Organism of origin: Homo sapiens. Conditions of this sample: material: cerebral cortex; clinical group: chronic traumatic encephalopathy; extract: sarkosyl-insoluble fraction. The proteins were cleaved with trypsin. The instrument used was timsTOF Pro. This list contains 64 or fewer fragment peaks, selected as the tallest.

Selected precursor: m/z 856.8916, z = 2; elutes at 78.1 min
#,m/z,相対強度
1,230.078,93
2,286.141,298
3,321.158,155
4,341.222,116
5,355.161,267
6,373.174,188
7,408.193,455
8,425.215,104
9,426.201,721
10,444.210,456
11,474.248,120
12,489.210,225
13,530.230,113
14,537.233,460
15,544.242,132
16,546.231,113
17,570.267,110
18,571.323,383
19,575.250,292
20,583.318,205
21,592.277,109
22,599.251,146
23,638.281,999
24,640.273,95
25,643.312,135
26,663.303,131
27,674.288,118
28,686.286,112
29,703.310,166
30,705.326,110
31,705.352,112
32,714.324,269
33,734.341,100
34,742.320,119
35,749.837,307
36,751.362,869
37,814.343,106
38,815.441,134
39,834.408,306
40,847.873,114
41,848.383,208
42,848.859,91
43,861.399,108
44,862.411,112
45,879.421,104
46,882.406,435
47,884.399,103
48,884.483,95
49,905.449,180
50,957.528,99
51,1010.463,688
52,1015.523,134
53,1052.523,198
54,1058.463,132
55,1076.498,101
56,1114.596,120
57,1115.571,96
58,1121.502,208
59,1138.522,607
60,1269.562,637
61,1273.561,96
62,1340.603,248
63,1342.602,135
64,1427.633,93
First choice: DVASAMQQMLTESC(pam)K
ID confidence: almost certain
Other candidates: n/a
Modifications: propionamide on C14
Chemical formula: C68H117N19O26S3
Calculated monoisotopic mass: 1711.7579 Da
Precursor error: +6.3 ppm
Explained intensity: 66%
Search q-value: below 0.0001
From protein: E3 ubiquitin-protein ligase LRSAM1 (LRSAM1, Q6UWE0)
Measured neutral mass: 1711.769 Da
Order not fixed by the main ion series: D1-V2, C14-K15
Annotation:
- b3, 286.141
- y2, 321.158
- b4-H2O, 355.161
- b4, 373.174
- y3, 408.193
- b5-H2O, 426.201
- b5, 444.210
- y4, 537.233
- b6, 575.250
- y5, 638.281
- b7-NH3, 686.286
- b7, 703.310
- y12-H2O^2, 705.326
- y12^2, 714.324
- y6-NH3, 734.341
- y13^2, 749.837
- y6, 751.362
- b8-NH3, 814.343
- p-H2O^2, 847.873
- p-NH3^2, 848.383
- y7, 882.406
- y8, 1010.463
- b10-NH3, 1058.463
- y9-NH3, 1121.502
- y9, 1138.522
- y10, 1269.562
- y11, 1340.603
- y12, 1427.633